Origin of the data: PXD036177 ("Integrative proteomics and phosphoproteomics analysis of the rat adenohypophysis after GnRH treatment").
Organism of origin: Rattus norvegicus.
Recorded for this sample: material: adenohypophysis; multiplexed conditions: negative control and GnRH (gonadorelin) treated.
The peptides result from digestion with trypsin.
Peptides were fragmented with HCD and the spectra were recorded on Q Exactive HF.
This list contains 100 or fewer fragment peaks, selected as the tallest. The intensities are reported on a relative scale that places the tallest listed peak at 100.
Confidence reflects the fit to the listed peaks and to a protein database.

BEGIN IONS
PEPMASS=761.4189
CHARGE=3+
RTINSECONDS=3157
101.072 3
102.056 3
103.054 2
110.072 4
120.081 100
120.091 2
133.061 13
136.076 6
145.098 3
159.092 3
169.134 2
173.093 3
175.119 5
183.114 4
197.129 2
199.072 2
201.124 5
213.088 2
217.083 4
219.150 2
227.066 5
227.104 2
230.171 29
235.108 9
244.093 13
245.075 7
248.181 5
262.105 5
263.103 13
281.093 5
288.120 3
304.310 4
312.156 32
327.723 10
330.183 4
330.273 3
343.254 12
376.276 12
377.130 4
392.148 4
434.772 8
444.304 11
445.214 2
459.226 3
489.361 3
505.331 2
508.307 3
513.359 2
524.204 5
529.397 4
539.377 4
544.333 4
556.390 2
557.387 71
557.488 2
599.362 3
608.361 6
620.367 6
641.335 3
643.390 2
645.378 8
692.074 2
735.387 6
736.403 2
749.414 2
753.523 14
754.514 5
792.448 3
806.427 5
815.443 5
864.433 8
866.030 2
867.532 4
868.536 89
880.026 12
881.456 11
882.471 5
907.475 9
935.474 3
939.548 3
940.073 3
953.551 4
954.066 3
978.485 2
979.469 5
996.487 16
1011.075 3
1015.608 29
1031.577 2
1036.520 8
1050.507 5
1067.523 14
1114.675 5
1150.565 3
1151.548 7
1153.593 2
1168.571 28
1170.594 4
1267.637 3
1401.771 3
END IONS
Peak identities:
  133.061 y1 +N
  262.105 y2 +E
  377.130 y3 +D
  524.204 y4 +F
  881.456 y5 +K[TMT6plex]
  996.487 y6 +D
  1067.523 y7 +A
  1168.571 y8 +T
  1267.637 y9 +V
  343.254 b1 +[TMT6plex]-I
  444.304 b2 +T
  557.387 b3 +L
  868.536 b6 +PVD
  1015.608 b7 +F
  1114.675 b8 +V
  1401.771 b11 +TAD
  880.026 b12^2 +K[TMT6plex]
  953.551 b13^2 +F
  1011.075 b14^2 +D
  244.093 y2-18
  245.075 y2-17
  864.433 y5-17
  978.485 y6-18
  979.469 y6-17
  1050.507 y7-17
  1150.565 y8-18
  1151.548 y8-17
  539.377 b3-18
  529.397 a3
  145.098 internal TA-28
  169.134 internal PV-28
  173.093 internal TA
  183.114 internal VT-18
  197.129 internal PV
  201.124 internal VT
  235.108 internal DF-28
  263.103 internal DF
  288.120 internal TAD
  312.156 internal PVD
  392.148 internal FDE
  459.226 internal PVDF
  505.331 internal K[TMT6plex]F
  544.333 internal ADK[TMT6plex]
  645.378 internal TADK[TMT6plex]
  735.387 internal DK[TMT6plex]FD
  102.056 immonium E
  120.081 immonium F
  230.171 cleaved tag
Sequence: [TMT6plex]-ITLPVDFVTADK[TMT6plex]FDEN
P(correct): 99%
Modifications: a TMT 6/10/11-plex tag on the N-terminus and a TMT 6/10/11-plex tag on K12
Molecular formula: C99[13C]8H166N20[15N]2O32
Monoisotopic mass: 2281.2248 Da
Matched intensity: 74%
Backbone bonds with an ion: 13 of 15
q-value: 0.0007
From protein: Phosphoglycerate kinase 1 (Pgk1, P16617)
Observed mass: 2281.235 Da
Cleavage: one end was not made by the enzyme